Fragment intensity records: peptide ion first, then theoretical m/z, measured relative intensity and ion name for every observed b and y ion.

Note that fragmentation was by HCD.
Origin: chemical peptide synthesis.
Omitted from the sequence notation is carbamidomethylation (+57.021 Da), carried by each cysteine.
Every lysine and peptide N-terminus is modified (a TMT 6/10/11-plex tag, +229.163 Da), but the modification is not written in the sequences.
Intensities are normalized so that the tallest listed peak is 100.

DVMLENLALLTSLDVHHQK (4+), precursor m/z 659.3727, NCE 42
321.200(28%) = y(3)^2+
345.197(17%) = b(1)
376.276(86%) = y(1)
389.730(34%) = y(4)^2+
439.264(14%) = y(5)^2+
444.266(37%) = b(2)
496.777(10%) = y(6)^2+
504.334(76%) = y(2)
553.319(6%) = y(7)^2+
575.306(100%) = b(3)
596.835(14%) = y(8)^2+
641.393(82%) = y(3)
647.359(39%) = y(9)^2+
688.390(79%) = b(4)
703.901(17%) = y(10)^2+
760.443(8%) = y(11)^2+
778.452(35%) = y(4)
817.433(76%) = b(5)
877.521(10%) = y(5)
931.476(93%) = b(6)
992.547(10%) = y(6)
1044.560(12%) = b(7)
1115.597(9%) = b(8)

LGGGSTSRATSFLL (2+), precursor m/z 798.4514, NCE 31
132.102(2%) = y(1)
245.186(10%) = y(2)
343.254(40%) = b(1)
400.276(11%) = b(2)
457.297(6%) = b(3)
473.269(19%) = b(8)^2+
508.788(5%) = b(9)^2+
514.319(4%) = b(4)
541.796(5%) = y(10)^2+
559.312(8%) = b(10)^2+
601.351(5%) = b(5)
602.828(12%) = b(11)^2+
676.362(50%) = b(12)^2+
702.398(5%) = b(6)
732.904(100%) = b(13)^2+
789.430(68%) = b(7)
807.472(2%) = y(7)
894.504(4%) = y(8)
995.552(3%) = y(9)
1082.584(3%) = y(10)
1139.605(2%) = y(11)
1196.627(6%) = y(12)
1253.648(36%) = y(13)
1351.717(3%) = b(12)

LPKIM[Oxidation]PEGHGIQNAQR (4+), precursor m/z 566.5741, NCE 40
175.119(40%) = y(1)
303.178(7%) = y(2)
343.254(45%) = b(1)
374.215(11%) = y(3)
399.286(48%) = b(3)^2+
440.307(1%) = b(2)
455.828(49%) = b(4)^2+
462.244(13%) = y(8)^2+
488.258(27%) = y(4)
490.755(3%) = y(9)^2+
493.292(4%) = b(9)^3+
512.299(7%) = b(10)^3+
529.346(29%) = b(5)^2+
549.993(2%) = b(11)^3+
603.802(5%) = y(11)^2+
616.316(56%) = y(5)
642.393(13%) = b(7)^2+
670.904(20%) = b(8)^2+
729.400(24%) = y(6)
739.434(2%) = b(9)^2+
767.944(2%) = b(10)^2+
786.422(100%) = y(7)
797.565(1%) = b(3)
910.649(2%) = b(4)
923.481(8%) = y(8)
980.502(13%) = y(9)
1109.545(3%) = y(10)
1206.597(11%) = y(11)

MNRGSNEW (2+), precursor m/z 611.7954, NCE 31
205.097(14%) = y(1)
361.211(6%) = b(1)
388.208(5%) = b(5)^2+
445.229(15%) = b(6)^2+
475.254(10%) = b(2)
509.751(100%) = b(7)^2+
631.355(5%) = b(3)
748.337(3%) = y(6)
775.408(3%) = b(5)
862.380(17%) = y(7)
889.451(7%) = b(6)
1018.494(13%) = b(7)

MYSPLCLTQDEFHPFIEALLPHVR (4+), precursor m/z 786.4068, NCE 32
175.119(11%) = y(1)
206.127(2%) = y(3)^2+
254.653(17%) = y(4)^2+
274.187(3%) = y(2)
311.195(4%) = y(5)^2+
361.211(5%) = b(1)
508.299(100%) = y(4)
524.274(11%) = b(2)
611.306(85%) = b(3)
621.383(22%) = y(5)
646.380(6%) = y(11)^2+
683.690(2%) = y(17)^3+
708.359(2%) = b(4)
714.909(7%) = y(12)^2+
734.467(14%) = y(6)
774.728(3%) = y(19)^3+
788.443(4%) = y(13)^2+
805.504(17%) = y(7)
821.443(89%) = b(5)
852.965(8%) = y(14)^2+
910.478(23%) = y(15)^2+
926.434(5%) = b(13)^2+
934.547(18%) = y(8)
974.507(23%) = y(16)^2+
981.474(43%) = b(6)
1025.031(63%) = y(17)^2+
1047.631(7%) = y(9)
1081.573(28%) = y(18)^2+
1094.558(11%) = b(7)
1105.037(3%) = b(16)^2+
1161.589(24%) = y(19)^2+
1169.558(9%) = b(17)^2+
1194.699(6%) = y(10)
1195.605(5%) = b(8)
1205.076(17%) = b(18)^2+
1218.131(3%) = y(20)^2+
1261.619(9%) = b(19)^2+
1291.752(69%) = y(11)
1575.879(2%) = y(13)

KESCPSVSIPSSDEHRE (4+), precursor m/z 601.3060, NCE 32
148.060(7%) = y(1)
294.218(1%) = b(1)^2+
304.162(2%) = y(2)
358.739(2%) = b(2)^2+
386.665(3%) = y(6)^2+
402.255(3%) = b(3)^2+
430.181(4%) = y(7)^2+
441.220(11%) = y(3)
478.707(59%) = y(8)^2+
482.270(39%) = b(4)^2+
530.797(2%) = b(5)^2+
535.249(2%) = y(9)^2+
570.263(12%) = y(4)
574.313(42%) = b(6)^2+
623.847(39%) = b(7)^2+
667.363(100%) = b(8)^2+
685.290(5%) = y(5)
723.905(9%) = b(9)^2+
772.322(12%) = y(6)
859.354(20%) = y(7)
956.407(58%) = y(8)
963.533(1%) = b(4)
1156.523(2%) = y(10)

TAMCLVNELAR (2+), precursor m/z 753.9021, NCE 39
175.119(100%) = y(1)
246.156(13%) = y(2)
301.666(3%) = y(5)^2+
331.218(58%) = b(1)
359.240(46%) = y(3)
402.255(51%) = b(2)
487.758(1%) = y(8)^2+
488.283(9%) = y(4)
533.295(33%) = b(3)
602.326(26%) = y(5)
693.326(51%) = b(4)
701.394(14%) = y(6)
806.410(50%) = b(5)
814.478(10%) = y(7)
905.479(24%) = b(6)
974.509(15%) = y(8)
1019.522(11%) = b(7)
1105.549(14%) = y(9)
1148.564(13%) = b(8)
1176.586(18%) = y(10)
1261.648(3%) = b(9)
1332.685(6%) = b(10)

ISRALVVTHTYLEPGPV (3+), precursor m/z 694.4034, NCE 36
215.139(100%) = y(2)
272.160(33%) = y(3)
343.254(5%) = b(1)
369.213(49%) = y(4)
435.292(1%) = b(6)^2+
484.826(3%) = b(7)^2+
535.350(10%) = b(8)^2+
603.880(35%) = b(9)^2+
654.404(42%) = b(10)^2+
735.935(34%) = b(11)^2+
792.477(25%) = b(12)^2+
856.998(27%) = b(13)^2+
869.577(3%) = b(6)
905.525(1%) = b(14)^2+
934.036(2%) = b(15)^2+
968.645(5%) = b(7)
1069.693(6%) = b(8)
1206.752(2%) = b(9)

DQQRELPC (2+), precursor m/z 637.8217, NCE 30
179.048(15%) = y(1)
276.101(100%) = y(2)
345.197(35%) = b(1)
379.211(17%) = b(4)^2+
389.185(5%) = y(3)
443.733(39%) = b(5)^2+
473.256(5%) = b(2)
500.275(45%) = b(6)^2+
548.801(24%) = b(7)^2+
601.314(6%) = b(3)
674.329(4%) = y(5)
757.415(3%) = b(4)
802.388(3%) = y(6)
886.458(6%) = b(5)
930.446(21%) = y(7)
999.542(15%) = b(6)

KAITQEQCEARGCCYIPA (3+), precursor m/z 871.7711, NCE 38
187.108(100%) = y(2)
294.218(4%) = b(1)^2+
300.192(2%) = y(3)
329.736(9%) = b(2)^2+
386.278(14%) = b(3)^2+
436.802(8%) = b(4)^2+
500.831(9%) = b(5)^2+
565.353(13%) = b(6)^2+
587.428(14%) = b(1)
629.382(11%) = b(7)^2+
658.465(7%) = b(2)
709.397(4%) = b(8)^2+
771.549(7%) = b(3)
773.919(8%) = b(9)^2+
809.437(4%) = b(10)^2+
887.488(6%) = b(11)^2+
915.998(3%) = b(12)^2+
996.014(4%) = b(13)^2+
1000.656(2%) = b(5)
1076.029(17%) = b(14)^2+
1129.698(4%) = b(6)
1157.561(14%) = b(15)^2+
1214.103(2%) = b(16)^2+

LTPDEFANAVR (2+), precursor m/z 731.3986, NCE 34
175.119(49%) = y(1)
274.187(3%) = y(2)
343.254(84%) = b(1)
345.224(5%) = y(3)
444.302(81%) = b(2)
459.267(5%) = y(4)
509.751(2%) = y(9)^2+
530.305(6%) = y(5)
560.275(5%) = y(10)^2+
656.382(58%) = b(4)
677.373(34%) = y(6)
785.424(46%) = b(5)
806.416(83%) = y(7)
921.442(7%) = y(8)
932.493(19%) = b(6)
1003.530(16%) = b(7)
1018.495(100%) = y(9)
1117.573(12%) = b(8)
1119.543(63%) = y(10)
1188.610(21%) = b(9)
1287.678(17%) = b(10)

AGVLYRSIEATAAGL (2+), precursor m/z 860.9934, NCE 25
132.102(1%) = y(1)
189.123(5%) = y(2)
260.160(4%) = y(3)
301.207(7%) = b(1)
331.198(3%) = y(4)
358.229(2%) = b(2)
432.245(2%) = y(5)
457.297(6%) = b(3)
488.793(2%) = b(7)^2+
503.282(2%) = y(6)
545.335(3%) = b(8)^2+
570.381(5%) = b(4)
609.856(19%) = b(9)^2+
632.325(1%) = y(7)
645.374(6%) = b(10)^2+
695.898(18%) = b(11)^2+
731.417(53%) = b(12)^2+
733.445(1%) = b(5)
766.935(100%) = b(13)^2+
795.446(50%) = b(14)^2+
832.441(3%) = y(9)
889.546(2%) = b(6)
988.542(2%) = y(10)
1089.662(2%) = b(8)
1218.704(3%) = b(9)
1264.690(3%) = y(12)
1289.741(3%) = b(10)
1363.758(1%) = y(13)
1390.789(2%) = b(11)
1420.779(5%) = y(14)
1461.826(2%) = b(12)